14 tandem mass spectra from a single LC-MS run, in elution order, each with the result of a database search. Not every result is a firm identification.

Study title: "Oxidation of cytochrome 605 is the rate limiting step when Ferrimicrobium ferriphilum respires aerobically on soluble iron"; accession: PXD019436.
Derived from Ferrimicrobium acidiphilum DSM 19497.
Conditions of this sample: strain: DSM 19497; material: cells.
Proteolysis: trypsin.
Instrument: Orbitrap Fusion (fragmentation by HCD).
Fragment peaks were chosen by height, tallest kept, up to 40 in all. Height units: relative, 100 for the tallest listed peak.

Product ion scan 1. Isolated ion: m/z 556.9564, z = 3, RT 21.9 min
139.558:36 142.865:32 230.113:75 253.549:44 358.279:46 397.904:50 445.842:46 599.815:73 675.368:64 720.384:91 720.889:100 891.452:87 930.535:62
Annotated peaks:
y7 675.368
y9 891.452
y12^2 599.815
y14^2 720.384
b2 230.113
y14^2+i 720.889
Call: TQIQHGISEGSLAQ(+0.98)AK 75% or none of these 25%

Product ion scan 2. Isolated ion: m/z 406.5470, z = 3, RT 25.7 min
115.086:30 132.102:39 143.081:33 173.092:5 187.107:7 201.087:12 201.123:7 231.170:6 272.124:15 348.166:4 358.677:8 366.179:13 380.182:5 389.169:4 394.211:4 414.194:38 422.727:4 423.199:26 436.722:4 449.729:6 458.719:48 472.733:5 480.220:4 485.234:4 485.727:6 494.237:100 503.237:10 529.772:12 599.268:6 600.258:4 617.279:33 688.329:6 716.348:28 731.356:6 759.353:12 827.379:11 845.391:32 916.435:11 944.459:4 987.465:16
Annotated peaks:
y1 132.102
y2 231.170
b2 143.081
b3 272.124
b5 485.234
b7 759.353
b7^2 380.182
b8^2 436.722
b9 987.465
b9^2 494.237
y9-NH3^2 529.772
b9-NH3^2 485.727
a2 115.086
a7 731.356
internal AE-CO 173.092
internal AE 201.087
internal HLD 366.179
internal NHH 389.169
internal EVNH 480.220
internal HHLD 503.237
Call: AAEVNHHLDVL 99%
Formula: C53H84N16O17
From protein: Superoxide dismutase [Ni] (sodN, A0A0D8FWJ3)
Organism: Ferrimicrobium acidiphilum

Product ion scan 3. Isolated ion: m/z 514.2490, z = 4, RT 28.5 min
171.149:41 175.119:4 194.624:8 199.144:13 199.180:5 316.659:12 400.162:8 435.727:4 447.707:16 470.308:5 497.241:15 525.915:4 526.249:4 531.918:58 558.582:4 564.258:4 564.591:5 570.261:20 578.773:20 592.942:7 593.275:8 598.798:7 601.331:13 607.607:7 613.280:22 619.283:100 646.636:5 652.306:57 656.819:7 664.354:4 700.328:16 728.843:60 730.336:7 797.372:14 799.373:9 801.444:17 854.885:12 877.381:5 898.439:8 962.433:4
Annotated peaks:
y1 175.119
y3^2 194.624
y5^2 316.659
y7^2 447.707
y8^2 497.241
y9^2 578.773
y11^2 656.819
y12^2 700.328
y13^2 728.843
y14^2 797.372
y14^3 531.918
y15^2 854.885
y15^3 570.261
y16^3 619.283
y17^3 652.306
b2 199.144
b8 799.373
b9 898.439
y7-NH3 877.381
a2 171.149
internal FDH 400.162
Call: VVFDHGSGVYVFDEDGRR 99%
Formula: C91H132N26O29
From protein: L-lysine--8-amino-7-oxononanoate transaminase (bioK2, A0A0D8FS89)
Organism: Ferrimicrobium acidiphilum

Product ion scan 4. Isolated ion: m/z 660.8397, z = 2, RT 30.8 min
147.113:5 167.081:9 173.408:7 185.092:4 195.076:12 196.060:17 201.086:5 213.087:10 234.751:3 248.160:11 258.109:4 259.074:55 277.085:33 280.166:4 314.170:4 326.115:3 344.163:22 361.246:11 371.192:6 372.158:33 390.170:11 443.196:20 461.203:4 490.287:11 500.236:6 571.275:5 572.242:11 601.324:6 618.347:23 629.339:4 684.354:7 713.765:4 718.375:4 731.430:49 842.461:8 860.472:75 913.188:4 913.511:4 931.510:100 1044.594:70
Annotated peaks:
y1 147.113
y2 248.160
y3 361.246
y4 490.287
y5 618.347
y6 731.430
y7 860.472
y8 931.510
y9 1044.594
b2 277.085
b3 390.170
b4 461.203
y5-NH3 601.324
y7-H2O 842.461
b2-CH4SO 213.087
b2-H2O 259.074
b3-H2O 372.158
b4-H2O 443.196
b5-H2O 572.242
internal AE 201.086
internal QE 258.109
internal IAE 314.170
internal EIQ 371.192
internal EIQE 500.236
Call: EM(+15.99)IAEIQELTK 99%
Formula: C56H97N13O21S
From protein: ABC1 atypical kinase-like domain-containing protein (ubiB1, A0A0D8FSK2)
Organism: Ferrimicrobium acidiphilum

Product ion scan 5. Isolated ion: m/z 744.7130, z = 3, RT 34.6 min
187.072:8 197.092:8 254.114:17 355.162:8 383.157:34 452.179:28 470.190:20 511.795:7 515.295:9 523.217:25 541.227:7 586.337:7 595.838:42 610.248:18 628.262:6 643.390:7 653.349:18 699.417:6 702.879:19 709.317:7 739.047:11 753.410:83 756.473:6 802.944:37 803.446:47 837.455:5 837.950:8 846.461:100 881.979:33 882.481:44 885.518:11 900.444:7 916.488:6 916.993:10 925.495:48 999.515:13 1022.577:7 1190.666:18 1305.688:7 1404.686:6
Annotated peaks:
y5 643.390
y6 756.473
y7 885.518
y8 1022.577
y8^2 511.795
y10 1190.666
y10^2 595.838
y11 1305.688
y11^2 653.349
y12^2 702.879
y13^2 753.410
y14^2 802.944
y15^2 846.461
y16^2 881.979
y17^2 925.495
b2 197.092
b3 254.114
b4 383.157
b5 470.190
b6 541.227
b7 628.262
y15-H2O^2 837.455
y15-NH3^2 837.950
y17-H2O^2 916.488
b5-H2O 452.179
b6-H2O 523.217
b7-H2O 610.248
b8-H2O 709.317
a4 355.162
precursor-NH3^3 739.047
internal GE 187.072
y14^2+i 803.446
y16^2+i 882.481
y17-H2O^2+i 916.993
Call: VN(-17.03)GESASVTVDPAHEIVQIQR 70% or none of these 30%

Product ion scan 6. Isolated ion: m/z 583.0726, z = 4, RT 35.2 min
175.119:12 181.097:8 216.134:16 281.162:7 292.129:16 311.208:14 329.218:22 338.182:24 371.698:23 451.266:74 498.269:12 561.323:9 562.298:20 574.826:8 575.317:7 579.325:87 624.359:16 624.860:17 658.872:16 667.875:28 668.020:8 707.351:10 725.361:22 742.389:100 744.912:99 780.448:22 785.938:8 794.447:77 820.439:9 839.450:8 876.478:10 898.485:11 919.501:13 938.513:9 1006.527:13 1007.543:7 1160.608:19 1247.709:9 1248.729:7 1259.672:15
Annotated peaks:
y1 175.119
y2 338.182
y3 451.266
y4 579.325
y5 742.389
y5^2 371.698
y8^2 498.269
b2 216.134
b3 329.218
b11^2 574.826
b12 1247.709
b12^2 624.359
b13^2 667.875
b15^2 744.912
b16^2 794.447
y4-NH3 562.298
y5-NH3 725.361
b3-H2O 311.208
b13-H2O^2 658.872
b16-NH3^2 785.938
internal YQ 292.129
b12^2+i 624.860
Call: SKLPGVSTQHIVSPGVYQLYR 99%
Formula: C106H169N29O30
From protein: Membrane transport protein mmpL8 (mmpL8, A0A0D8FY34)
Organism: Ferrimicrobium acidiphilum

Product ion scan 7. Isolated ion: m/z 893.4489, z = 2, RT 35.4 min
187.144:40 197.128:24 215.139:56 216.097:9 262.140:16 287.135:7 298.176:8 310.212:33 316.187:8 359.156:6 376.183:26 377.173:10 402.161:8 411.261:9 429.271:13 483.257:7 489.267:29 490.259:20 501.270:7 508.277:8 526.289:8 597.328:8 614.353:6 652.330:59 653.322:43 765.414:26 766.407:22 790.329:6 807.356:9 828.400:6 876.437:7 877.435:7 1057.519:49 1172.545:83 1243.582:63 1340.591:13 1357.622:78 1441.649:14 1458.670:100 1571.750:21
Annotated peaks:
y2 262.140
y3 376.183
y4 489.267
y5 652.330
y6 765.414
y8 1057.519
y9 1172.545
y10 1243.582
y11 1357.622
y12 1458.670
y13 1571.750
b2 215.139
b4 429.271
b6 614.353
y3-NH3 359.156
y7-H2O 876.437
y7-NH3 877.435
y11-NH3 1340.591
y12-NH3 1441.649
y14-NH3^2 828.400
b2-H2O 197.128
b3-H2O 310.212
b4-H2O 411.261
b5-NH3 526.289
b6-NH3 597.328
a2 187.144
internal TN 216.097
internal TNA 287.135
internal TIT-H2O 298.176
internal TIT 316.187
internal TNAD 402.161
Call: LTITNADYQ(+0.98)IYLNDK 95%
Formula: C80H124N18O28
From protein: D-alanyl-D-alanine carboxypeptidase (FEAC_08450, A0A0D8FWD0)
Organism: Ferrimicrobium acidiphilum

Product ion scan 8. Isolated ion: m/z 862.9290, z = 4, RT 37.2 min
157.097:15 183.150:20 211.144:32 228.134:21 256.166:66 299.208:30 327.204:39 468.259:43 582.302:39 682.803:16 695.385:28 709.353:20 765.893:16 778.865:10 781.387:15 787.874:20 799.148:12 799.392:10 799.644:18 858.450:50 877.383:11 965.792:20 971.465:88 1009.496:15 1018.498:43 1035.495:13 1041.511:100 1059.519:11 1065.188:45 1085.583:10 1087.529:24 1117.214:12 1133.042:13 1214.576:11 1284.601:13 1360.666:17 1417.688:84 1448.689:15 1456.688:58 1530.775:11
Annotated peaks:
y4 468.259
y5 582.302
y6 695.385
y7 858.450
y9 1085.583
y11 1360.666
y12 1417.688
y12^2 709.353
y13 1530.775
y13^2 765.893
y18^2 1018.498
y26^2 1456.688
y26^3 971.465
y28^3 1041.511
y29^3 1065.188
y29^4 799.148
y31^3 1117.214
b2 157.097
b3 256.166
b4 327.204
y18-H2O^2 1009.496
a4 299.208
internal PL-CO 183.150
internal PL 211.144
internal NL 228.134
y29^4+i 799.392
y29^4+2i 799.644
Call: VGVAPLPTFSGHSYPGYSTIGGW(+31.99)NLYINPHSK 40% or none of these 60%

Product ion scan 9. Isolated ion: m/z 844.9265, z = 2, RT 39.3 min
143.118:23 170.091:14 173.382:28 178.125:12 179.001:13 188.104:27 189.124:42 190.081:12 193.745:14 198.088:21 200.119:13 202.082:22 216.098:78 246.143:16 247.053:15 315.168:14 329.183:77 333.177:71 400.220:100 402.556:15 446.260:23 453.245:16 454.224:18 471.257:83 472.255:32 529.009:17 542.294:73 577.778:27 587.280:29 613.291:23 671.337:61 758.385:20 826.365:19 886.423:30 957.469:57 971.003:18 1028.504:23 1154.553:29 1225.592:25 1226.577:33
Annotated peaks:
y2 189.124
y3 246.143
y4 333.177
y5 446.260
b2 216.098
b3 329.183
b4 400.220
b5 471.257
b6 542.294
b7 671.337
b9 886.423
b10 957.469
y4-H2O 315.168
b2-H2O 198.088
b5-H2O 453.245
b12-H2O 1154.553
b13-H2O 1225.592
b13-NH3 1226.577
a2 188.104
internal SGG 202.082
Call: (+57.02)-SALAAAESQANTALSGGL 75% or none of these 25%

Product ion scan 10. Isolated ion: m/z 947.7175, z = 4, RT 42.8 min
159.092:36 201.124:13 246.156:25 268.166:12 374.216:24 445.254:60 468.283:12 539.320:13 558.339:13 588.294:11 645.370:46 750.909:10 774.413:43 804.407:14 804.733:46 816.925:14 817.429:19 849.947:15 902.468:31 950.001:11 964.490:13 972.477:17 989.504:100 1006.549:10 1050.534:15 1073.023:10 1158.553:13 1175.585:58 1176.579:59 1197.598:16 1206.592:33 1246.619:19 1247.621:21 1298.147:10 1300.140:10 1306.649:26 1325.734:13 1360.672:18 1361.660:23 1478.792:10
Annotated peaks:
y2 246.156
y3 374.216
y4 445.254
y5 558.339
y6 645.370
y7 774.413
y8 902.468
y9 989.504
y10 1175.585
y10^2 588.294
y11 1246.619
y12 1360.672
b2 201.124
b5 468.283
b6 539.320
b18^2 950.001
b19^2 1006.549
b26^2 1306.649
y10-NH3 1158.553
b26-NH3^2 1298.147
internal PAV 268.166
W immonium 159.092
y10+i 1176.579
y11+i 1247.621
Call: ISPAVASWC(+57.02)GPKPITLGYLDGN(+0.98)GANAWSQESLAQAR with an M+1 precursor 75% or ISPAVASWC(+57.02)GPKPITLGYLDGNGAN(+0.98)AWSQESLAQAR with an M+1 precursor 5% or ISPAVASWC(+57.02)GPKPITLGYLDGN(+0.98)GAN(+0.98)AWSQESLAQAR 5%
The extra dalton could be deamidation or an isotope peak.
From protein: Periplasmic binding protein domain-containing protein (FEAC_28220, A0A0D8FQN3)
Organism: Ferrimicrobium acidiphilum

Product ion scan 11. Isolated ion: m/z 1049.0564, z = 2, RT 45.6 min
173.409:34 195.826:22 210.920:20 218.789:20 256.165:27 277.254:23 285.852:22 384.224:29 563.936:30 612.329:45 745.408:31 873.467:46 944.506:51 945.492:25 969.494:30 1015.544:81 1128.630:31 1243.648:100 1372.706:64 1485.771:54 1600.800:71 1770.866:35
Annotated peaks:
y7 745.408
y8 873.467
y9 944.506
y10 1015.544
y11 1128.630
y12 1243.648
y13 1372.706
y14 1485.771
y15 1600.800
b3 256.165
b5 384.224
b7 612.329
b10 969.494
Call: LAAAGLDLEDLAAQLQ(+0.98)VEGAK 85% or none of these 15%
Formula: C91H153N23O33
From protein: Transaldolase (tal, A0A0D8FYC5)
Organism: Ferrimicrobium acidiphilum

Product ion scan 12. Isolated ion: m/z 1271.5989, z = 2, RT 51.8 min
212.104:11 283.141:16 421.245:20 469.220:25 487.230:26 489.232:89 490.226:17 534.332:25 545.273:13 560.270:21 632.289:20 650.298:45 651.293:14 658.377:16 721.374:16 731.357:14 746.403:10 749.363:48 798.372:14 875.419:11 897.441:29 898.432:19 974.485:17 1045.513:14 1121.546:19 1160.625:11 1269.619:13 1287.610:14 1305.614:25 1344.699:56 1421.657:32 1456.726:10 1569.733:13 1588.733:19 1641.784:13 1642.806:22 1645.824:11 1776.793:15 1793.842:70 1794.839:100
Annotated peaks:
y5 489.232
y6 560.270
y14 1421.657
y18 1793.842
b5 487.230
b6 650.298
b7 749.363
b10 974.485
b11 1121.546
b16 1645.824
b5-H2O 469.220
b6-H2O 632.289
b7-H2O 731.357
a7 721.374
internal PN 212.104
internal APN 283.141
y18+i 1794.839
Call: SAWAAYVPGAFPDNVVSYSAPNAST 90%
Formula: C116H164N28O37
From protein: Periplasmic oligopeptide-binding protein (oppA, A0A0D8FXN5)
Organism: Ferrimicrobium acidiphilum

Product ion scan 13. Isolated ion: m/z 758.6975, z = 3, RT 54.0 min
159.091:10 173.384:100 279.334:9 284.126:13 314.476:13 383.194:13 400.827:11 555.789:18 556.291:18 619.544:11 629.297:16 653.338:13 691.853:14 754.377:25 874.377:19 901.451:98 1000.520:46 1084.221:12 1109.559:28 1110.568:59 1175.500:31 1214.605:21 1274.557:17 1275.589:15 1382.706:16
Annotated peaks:
y5 653.338
y6 754.377
y7 901.451
y8 1000.520
y10 1214.605
y12 1382.706
y12^2 691.853
b11 1175.500
b12 1274.557
b8-H2O 874.377
internal PAD 284.126
internal PADV 383.194
internal PFTPAD 629.297
W immonium 159.091
Call: WSN(+0.98)GTPFTPADVVFTFDMLK 90%
Formula: C107H152N22O31S
From protein: Oligopeptide-binding protein AppA (appA2, A0A0D8FSY8)
Organism: Ferrimicrobium acidiphilum

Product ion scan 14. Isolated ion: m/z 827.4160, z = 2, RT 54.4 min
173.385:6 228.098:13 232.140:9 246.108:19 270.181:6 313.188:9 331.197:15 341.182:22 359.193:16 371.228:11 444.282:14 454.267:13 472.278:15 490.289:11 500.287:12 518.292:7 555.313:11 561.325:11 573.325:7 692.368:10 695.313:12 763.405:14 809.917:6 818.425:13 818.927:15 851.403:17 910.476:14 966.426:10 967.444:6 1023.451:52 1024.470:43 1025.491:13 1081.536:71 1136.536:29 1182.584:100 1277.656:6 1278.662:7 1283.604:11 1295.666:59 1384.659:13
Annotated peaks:
y2 232.140
y6 695.313
y8 851.403
y9 966.426
y10 1023.451
y11 1136.536
y12 1283.604
y13 1384.659
b3 270.181
b4 371.228
b5 518.292
b5-H2O 500.287
Call: GIVTFLGDGVYQGN(+0.98)GR 65% or GIVTFLGDGVYQ(+0.98)GNGR 25%
Positional isomers that this scan does not fully resolve.
From protein: Dihydrolipoyl dehydrogenase (lpdG, A0A0D8FY79)
Organism: Ferrimicrobium acidiphilum